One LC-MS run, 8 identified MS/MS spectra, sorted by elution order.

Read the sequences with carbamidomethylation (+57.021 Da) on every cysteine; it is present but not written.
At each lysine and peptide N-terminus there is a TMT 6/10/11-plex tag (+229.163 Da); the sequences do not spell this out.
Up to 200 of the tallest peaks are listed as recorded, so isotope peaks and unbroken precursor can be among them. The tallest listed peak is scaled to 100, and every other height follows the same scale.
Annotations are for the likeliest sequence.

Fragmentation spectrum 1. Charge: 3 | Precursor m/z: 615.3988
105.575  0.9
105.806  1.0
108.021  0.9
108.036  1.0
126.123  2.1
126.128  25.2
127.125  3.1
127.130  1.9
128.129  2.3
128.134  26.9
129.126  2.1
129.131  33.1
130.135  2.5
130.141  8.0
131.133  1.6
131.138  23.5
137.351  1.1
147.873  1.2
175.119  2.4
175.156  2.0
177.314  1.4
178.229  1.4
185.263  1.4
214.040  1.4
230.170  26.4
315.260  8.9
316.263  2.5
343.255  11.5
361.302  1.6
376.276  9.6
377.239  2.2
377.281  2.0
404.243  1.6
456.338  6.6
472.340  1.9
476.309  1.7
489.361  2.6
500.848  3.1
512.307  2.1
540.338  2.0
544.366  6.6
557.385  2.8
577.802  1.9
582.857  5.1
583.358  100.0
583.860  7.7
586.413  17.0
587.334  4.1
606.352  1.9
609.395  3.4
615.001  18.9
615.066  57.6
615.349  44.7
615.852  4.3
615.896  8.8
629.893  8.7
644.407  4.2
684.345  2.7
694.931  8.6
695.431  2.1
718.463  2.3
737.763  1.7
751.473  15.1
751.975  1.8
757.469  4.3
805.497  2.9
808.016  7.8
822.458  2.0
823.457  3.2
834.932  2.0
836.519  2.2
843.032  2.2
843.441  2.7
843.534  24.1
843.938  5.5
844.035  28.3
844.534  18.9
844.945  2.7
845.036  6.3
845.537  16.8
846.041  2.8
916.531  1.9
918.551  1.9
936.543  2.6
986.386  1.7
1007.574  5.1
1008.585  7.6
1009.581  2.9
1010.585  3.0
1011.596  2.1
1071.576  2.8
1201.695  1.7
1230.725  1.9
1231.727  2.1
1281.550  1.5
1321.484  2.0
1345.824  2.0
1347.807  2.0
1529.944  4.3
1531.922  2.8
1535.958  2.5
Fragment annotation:
376.276	y1+
489.361	y2+
586.413	y3+
472.340	y4++
500.848	y5++
544.366	y6++
644.407	y8++
694.931	y9++
751.473	y10++
343.255	b1+
456.338	b2+
557.385	b3+
757.469	b5+
629.893	b8++
315.260	a1+
609.395	precursor-H2O+++
230.170	tag ion
126.123	reporter
126.128	reporter
127.125	reporter
127.130	reporter
128.129	reporter
128.134	reporter
129.126	reporter
129.131	reporter
130.135	reporter
130.141	reporter
131.133	reporter
131.138	reporter
316.263	a1+ iso1
377.281	y1+ iso1
695.431	y9++ iso1
751.975	y10++ iso1
Suggested sequence: IITAESGKPLK - confident
Molecular formula: C76[13C]12H153N16[15N]3O22

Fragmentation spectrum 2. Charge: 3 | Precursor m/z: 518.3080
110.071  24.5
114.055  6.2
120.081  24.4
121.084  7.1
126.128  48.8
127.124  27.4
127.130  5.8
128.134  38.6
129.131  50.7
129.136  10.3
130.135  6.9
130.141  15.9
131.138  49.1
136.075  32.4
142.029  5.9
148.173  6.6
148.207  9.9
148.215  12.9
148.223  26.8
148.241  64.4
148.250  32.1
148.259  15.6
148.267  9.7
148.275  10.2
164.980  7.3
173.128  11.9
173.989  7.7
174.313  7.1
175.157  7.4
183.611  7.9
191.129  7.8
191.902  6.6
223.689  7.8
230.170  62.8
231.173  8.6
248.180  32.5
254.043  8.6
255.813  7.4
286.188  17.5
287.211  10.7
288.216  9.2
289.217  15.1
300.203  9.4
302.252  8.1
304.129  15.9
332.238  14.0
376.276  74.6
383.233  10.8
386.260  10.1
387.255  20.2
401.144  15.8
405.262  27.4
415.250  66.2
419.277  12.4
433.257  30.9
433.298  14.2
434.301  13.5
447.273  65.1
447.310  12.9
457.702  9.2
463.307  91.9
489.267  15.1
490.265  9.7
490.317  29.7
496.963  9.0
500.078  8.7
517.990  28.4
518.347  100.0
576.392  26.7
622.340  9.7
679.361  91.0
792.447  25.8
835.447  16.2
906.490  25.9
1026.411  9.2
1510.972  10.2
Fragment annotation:
376.276	y1+
463.307	y2+
576.392	y3+
622.340	b3+
679.361	b4+
792.447	b5+
906.490	b6+
136.075	immonium Y
230.170	tag ion
126.128	reporter
127.124	reporter
127.130	reporter
128.134	reporter
129.131	reporter
129.136	reporter
130.135	reporter
130.141	reporter
131.138	reporter
231.173	tag ion iso1
Suggested sequence: QYTGINAISK - confident
Molecular formula: C64[13C]8H119N15[15N]2O20

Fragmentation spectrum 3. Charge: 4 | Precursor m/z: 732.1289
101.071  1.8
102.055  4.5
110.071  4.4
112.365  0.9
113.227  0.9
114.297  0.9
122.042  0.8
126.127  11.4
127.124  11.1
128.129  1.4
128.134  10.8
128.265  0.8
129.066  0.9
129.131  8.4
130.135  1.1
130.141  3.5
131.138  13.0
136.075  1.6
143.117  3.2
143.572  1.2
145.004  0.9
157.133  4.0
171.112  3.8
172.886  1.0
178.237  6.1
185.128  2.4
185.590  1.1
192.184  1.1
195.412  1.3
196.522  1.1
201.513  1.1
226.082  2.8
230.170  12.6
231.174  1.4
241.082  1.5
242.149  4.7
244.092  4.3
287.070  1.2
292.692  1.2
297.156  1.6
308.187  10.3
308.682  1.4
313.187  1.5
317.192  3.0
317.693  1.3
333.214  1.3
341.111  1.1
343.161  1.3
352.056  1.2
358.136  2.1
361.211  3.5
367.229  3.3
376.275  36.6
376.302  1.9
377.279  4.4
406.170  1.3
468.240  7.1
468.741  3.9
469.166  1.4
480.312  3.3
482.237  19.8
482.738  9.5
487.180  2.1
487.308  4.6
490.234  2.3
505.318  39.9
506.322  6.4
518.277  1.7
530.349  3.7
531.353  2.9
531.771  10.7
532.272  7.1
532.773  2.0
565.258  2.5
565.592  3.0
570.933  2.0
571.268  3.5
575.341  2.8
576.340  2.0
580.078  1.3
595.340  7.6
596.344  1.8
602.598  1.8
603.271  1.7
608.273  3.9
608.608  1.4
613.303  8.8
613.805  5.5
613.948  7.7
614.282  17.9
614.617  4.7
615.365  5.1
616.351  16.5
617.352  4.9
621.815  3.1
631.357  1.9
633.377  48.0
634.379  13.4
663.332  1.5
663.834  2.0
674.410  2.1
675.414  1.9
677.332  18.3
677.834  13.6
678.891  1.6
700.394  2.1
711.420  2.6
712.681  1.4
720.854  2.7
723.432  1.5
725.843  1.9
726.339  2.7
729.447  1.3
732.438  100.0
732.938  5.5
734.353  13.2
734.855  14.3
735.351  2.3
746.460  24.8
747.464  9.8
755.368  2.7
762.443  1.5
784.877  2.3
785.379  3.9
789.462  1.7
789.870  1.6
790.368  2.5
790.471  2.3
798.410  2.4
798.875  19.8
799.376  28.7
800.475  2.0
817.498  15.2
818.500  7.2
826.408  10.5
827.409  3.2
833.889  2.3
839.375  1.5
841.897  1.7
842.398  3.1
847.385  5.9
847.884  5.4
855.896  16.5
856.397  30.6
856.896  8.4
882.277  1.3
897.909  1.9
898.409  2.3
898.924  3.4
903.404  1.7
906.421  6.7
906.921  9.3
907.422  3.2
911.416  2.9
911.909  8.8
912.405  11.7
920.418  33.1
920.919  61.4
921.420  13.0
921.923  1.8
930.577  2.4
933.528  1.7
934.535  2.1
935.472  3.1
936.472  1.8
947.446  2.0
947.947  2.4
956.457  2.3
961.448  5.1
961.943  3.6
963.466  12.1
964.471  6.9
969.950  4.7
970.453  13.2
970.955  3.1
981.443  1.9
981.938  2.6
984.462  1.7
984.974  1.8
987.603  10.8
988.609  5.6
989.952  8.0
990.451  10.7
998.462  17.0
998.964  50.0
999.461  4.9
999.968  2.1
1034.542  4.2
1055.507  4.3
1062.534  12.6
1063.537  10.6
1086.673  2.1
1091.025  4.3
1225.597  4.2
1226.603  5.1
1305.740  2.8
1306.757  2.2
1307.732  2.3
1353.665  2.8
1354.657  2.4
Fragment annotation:
376.275	y1+
505.318	y2+
633.377	y3+
317.192	y3++
746.460	y4+
817.498	y5+
930.577	y6+
987.603	y7+
1086.673	y8+
367.229	b1+
480.312	b2+
595.340	b3+
755.368	b4+
826.408	b5+
963.466	b6+
482.237	b6++
1062.534	b7+
531.771	b7++
1225.597	b8+
613.303	b8++
1353.665	b9+
677.332	b9++
734.353	b10++
798.875	b11++
855.896	b12++
570.933	b12+++
920.418	b13++
613.948	b13+++
969.950	b14++
998.462	b15++
487.308	y2-H2O+
615.365	y3-H2O+
616.351	y3-NH3+
308.187	y3-H2O++
308.682	y3-NH3++
800.475	y5-NH3+
725.843	b10-NH3++
789.870	b11-H2O++
790.368	b11-NH3++
847.385	b12-NH3++
911.416	b13-H2O++
911.909	b13-NH3++
989.952	b15-NH3++
798.410	a5+
935.472	a6+
1034.542	a7+
143.117	GL-CO internal
157.133	LA-CO internal
171.112	GL internal
185.128	LA internal
226.082	NE-H2O internal
242.149	IQ internal
244.092	NE internal
313.187	AIQ internal
343.161	NEV internal
358.136	NEN internal
406.170	YQN internal
487.180	NENE internal
101.071	immonium Q
102.055	immonium E
110.071	immonium H
136.075	immonium Y
230.170	tag ion
126.127	reporter
127.124	reporter
128.129	reporter
128.134	reporter
129.131	reporter
130.135	reporter
130.141	reporter
131.138	reporter
231.174	tag ion iso1
317.693	y3++ iso1
377.279	y1+ iso1
482.738	b6++ iso1
506.322	y2+ iso1
532.272	b7++ iso1
532.773	b7++ iso2
571.268	b12+++ iso1
596.344	b3+ iso1
613.805	b8++ iso1
617.352	y3-NH3+ iso1
634.379	y3+ iso1
677.834	b9++ iso1
726.339	b10-NH3++ iso1
734.855	b10++ iso1
735.351	b10++ iso2
747.464	y4+ iso1
799.376	b11++ iso1
818.500	y5+ iso1
827.409	b5+ iso1
847.884	b12-NH3++ iso1
856.397	b12++ iso1
856.896	b12++ iso2
912.405	b13-NH3++ iso1
920.919	b13++ iso1
921.420	b13++ iso2
921.923	b13++ iso3
936.472	a6+ iso1
964.471	b6+ iso1
988.609	y7+ iso1
990.451	b15-NH3++ iso1
1063.537	b7+ iso1
1226.603	b8+ iso1
1354.657	b9+ iso1
Suggested sequence: HIDCAHVYQNENEVGLAIQEK - confident
Molecular formula: C121[13C]8H203N33[15N]2O40S

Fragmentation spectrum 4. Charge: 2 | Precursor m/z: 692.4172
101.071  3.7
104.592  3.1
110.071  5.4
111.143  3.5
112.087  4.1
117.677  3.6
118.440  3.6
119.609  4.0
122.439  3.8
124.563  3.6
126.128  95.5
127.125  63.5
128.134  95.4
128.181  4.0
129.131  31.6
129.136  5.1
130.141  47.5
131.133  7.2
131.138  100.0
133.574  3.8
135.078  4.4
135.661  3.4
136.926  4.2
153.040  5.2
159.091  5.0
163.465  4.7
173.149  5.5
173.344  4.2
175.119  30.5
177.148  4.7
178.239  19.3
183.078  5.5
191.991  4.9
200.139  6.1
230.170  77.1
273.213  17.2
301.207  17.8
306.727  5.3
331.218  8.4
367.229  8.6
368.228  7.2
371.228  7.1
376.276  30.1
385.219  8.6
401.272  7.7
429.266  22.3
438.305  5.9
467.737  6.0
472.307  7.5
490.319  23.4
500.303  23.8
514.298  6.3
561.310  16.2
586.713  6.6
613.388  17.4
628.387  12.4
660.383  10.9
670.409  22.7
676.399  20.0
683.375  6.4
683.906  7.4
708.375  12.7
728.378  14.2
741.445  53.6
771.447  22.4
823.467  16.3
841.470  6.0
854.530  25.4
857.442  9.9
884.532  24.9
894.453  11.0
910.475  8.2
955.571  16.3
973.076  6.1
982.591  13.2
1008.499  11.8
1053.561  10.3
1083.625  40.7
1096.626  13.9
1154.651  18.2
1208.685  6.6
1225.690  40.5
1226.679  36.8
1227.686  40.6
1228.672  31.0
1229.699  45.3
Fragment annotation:
175.119	y1+
771.447	y7+
884.532	y8+
955.571	y9+
1083.625	y10+
301.207	b1+
429.266	b2+
500.303	b3+
613.388	b4+
670.409	b5+
741.445	b6+
854.530	b7+
982.591	b8+
1096.626	b9+
385.219	y3-NH3+
273.213	a1+
401.272	a2+
472.307	a3+
683.906	precursor-NH3++
101.071	immonium Q
112.087	immonium R-NH3
230.170	tag ion
126.128	reporter
127.125	reporter
128.134	reporter
129.131	reporter
129.136	reporter
130.141	reporter
131.133	reporter
131.138	reporter
Suggested sequence: AQALGALQNIR - confident
Molecular formula: C57[13C]4H107N18[15N]O17
Likely interfering peptide: TTEFWNK, 2+, precursor 692.39. Ions: y1+ 376.276, y2+ 490.319, b3+ 561.310, y3+ 676.399, b4+ 708.375, y4+ 823.467, b5+ 894.453, b6+ 1008.499, y6+ 1053.561

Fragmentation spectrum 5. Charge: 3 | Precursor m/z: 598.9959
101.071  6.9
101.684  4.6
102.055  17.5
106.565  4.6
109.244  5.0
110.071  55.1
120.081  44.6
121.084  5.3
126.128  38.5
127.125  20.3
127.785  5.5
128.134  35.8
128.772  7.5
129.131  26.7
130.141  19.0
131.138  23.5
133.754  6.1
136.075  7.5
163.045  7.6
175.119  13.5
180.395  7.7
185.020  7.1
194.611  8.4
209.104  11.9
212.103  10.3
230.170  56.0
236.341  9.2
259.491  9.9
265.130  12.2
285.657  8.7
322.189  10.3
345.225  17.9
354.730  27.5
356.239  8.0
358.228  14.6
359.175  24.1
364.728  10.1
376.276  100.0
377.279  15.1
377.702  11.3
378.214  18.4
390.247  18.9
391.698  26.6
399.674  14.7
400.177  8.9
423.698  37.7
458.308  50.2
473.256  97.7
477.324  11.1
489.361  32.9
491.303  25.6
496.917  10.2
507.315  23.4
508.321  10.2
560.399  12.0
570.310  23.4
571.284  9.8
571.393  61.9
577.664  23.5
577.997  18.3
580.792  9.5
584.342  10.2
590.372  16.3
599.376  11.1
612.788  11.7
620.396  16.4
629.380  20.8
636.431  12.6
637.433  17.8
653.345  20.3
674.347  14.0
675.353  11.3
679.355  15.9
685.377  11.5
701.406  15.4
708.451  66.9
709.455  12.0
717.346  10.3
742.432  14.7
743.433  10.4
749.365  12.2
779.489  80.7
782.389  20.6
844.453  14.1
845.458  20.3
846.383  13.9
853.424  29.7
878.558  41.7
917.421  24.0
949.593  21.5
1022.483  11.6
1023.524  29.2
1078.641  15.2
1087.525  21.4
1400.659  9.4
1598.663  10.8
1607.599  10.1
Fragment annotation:
175.119	y1+
345.225	y3+
458.308	y4+
571.393	y5+
708.451	y6+
354.730	y6++
779.489	y7+
390.247	y7++
878.558	y8+
949.593	y9+
1078.641	y10+
358.228	b1+
473.256	b2+
570.310	b3+
717.346	b4+
846.383	b5+
917.421	b6+
1087.525	b8+
653.345	b4-CH4SO+
782.389	b5-CH4SO+
853.424	b6-CH4SO+
1023.524	b8-CH4SO+
577.664	precursor-CH4SO+++
209.104	AH internal
322.189	AHI internal
101.071	immonium Q
102.055	immonium E
110.071	immonium H
230.170	tag ion
126.128	reporter
127.125	reporter
128.134	reporter
129.131	reporter
130.141	reporter
131.138	reporter
577.997	precursor-CH4SO+++ iso1
709.455	y6+ iso1
Suggested sequence: QDPM[Oxidation]EAVAHILGIR - confident
Molecular formula: C75[13C]4H132N21[15N]O23S

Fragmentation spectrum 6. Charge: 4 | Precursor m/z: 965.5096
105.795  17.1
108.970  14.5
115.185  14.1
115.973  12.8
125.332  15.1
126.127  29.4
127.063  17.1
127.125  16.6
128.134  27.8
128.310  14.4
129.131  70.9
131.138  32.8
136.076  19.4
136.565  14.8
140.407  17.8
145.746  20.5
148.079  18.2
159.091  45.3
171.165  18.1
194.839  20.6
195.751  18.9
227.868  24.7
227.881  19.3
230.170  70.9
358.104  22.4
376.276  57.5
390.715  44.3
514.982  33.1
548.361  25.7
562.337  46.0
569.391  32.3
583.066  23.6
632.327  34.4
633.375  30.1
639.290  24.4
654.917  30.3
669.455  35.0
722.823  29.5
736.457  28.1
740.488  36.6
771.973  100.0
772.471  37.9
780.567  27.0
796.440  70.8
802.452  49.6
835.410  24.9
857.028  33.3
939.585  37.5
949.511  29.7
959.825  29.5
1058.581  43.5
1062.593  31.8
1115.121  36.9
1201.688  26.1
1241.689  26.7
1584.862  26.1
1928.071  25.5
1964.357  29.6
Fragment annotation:
376.276	y1+
562.337	y3+
633.375	y4+
796.440	y5+
569.391	b7++
654.917	b9++
736.457	b10++
771.973	b11++
857.028	b13++
1058.581	b17++
1115.121	b18++
136.076	immonium Y
230.170	tag ion
126.127	reporter
127.125	reporter
128.134	reporter
129.131	reporter
131.138	reporter
772.471	b11++ iso1
Suggested sequence: KPVIAAVNGYALGGGCELAMMCDIIYAGEK - fairly confident
Molecular formula: C162[13C]12H283N38[15N]3O48S4

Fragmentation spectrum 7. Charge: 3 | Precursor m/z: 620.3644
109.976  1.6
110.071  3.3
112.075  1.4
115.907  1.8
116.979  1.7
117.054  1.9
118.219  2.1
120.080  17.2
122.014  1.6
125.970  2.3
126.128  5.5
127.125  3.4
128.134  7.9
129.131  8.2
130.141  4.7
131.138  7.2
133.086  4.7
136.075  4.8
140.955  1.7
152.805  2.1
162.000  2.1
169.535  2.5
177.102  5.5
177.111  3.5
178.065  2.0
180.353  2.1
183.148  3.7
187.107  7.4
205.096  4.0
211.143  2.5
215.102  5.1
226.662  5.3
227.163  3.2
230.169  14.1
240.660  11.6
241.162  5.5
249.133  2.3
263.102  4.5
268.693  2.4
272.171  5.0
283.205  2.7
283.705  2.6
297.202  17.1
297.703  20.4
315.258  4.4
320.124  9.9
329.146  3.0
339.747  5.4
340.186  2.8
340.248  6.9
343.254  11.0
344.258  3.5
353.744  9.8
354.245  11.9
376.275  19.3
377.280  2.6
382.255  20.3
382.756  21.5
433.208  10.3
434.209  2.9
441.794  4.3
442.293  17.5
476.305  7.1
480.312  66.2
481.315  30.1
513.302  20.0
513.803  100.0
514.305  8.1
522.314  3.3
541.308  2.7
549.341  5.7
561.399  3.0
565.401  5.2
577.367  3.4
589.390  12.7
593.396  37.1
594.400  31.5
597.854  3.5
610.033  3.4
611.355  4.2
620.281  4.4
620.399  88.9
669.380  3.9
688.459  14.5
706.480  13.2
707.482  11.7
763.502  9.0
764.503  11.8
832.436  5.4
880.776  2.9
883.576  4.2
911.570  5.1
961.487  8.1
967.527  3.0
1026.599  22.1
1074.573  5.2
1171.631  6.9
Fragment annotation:
272.171	y2+
522.314	y4+
669.380	y5+
832.436	y6+
961.487	y7+
1074.573	y8+
1171.631	y9+
476.305	b2+
589.390	b3+
688.459	b4+
561.399	a3+
110.071	immonium H
120.080	immonium F
136.075	immonium Y
230.169	tag ion
126.128	reporter
127.125	reporter
128.134	reporter
129.131	reporter
130.141	reporter
131.138	reporter
Suggested sequence: VFLVPLEYFLHPR - fairly confident
Molecular formula: C90[13C]4H140N19[15N]O19

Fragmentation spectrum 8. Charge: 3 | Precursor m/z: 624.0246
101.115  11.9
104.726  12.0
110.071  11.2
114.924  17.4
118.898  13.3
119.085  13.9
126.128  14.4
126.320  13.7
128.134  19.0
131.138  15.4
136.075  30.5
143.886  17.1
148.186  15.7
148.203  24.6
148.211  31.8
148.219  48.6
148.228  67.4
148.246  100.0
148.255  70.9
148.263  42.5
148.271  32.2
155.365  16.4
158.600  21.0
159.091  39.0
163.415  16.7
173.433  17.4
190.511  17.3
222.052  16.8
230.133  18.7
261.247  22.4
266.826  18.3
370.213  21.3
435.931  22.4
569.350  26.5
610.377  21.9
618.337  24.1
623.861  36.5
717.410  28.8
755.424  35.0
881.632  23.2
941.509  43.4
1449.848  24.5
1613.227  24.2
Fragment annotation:
618.337	y5+
717.410	y6+
569.350	b3+
755.424	b4+
941.509	b5+
159.091	immonium W
126.128	reporter
128.134	reporter
131.138	reporter
Suggested sequence: LPEWWLVVIGCIR - fairly confident
Molecular formula: C87[13C]4H141N20[15N]O19S

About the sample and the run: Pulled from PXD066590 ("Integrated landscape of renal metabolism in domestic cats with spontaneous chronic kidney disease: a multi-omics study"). The analysed material came from Felis catus. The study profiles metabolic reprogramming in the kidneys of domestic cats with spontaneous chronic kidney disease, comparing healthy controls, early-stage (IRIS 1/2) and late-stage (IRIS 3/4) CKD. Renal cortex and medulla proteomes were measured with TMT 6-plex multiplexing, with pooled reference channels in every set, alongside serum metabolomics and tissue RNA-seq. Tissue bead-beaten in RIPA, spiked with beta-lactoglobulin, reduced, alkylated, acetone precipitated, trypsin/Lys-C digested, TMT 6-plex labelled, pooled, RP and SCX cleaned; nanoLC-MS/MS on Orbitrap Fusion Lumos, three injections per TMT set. Sample conditions: material: kidney medulla. Digestion enzyme: trypsin. Mass spectrometer: Orbitrap Fusion Lumos.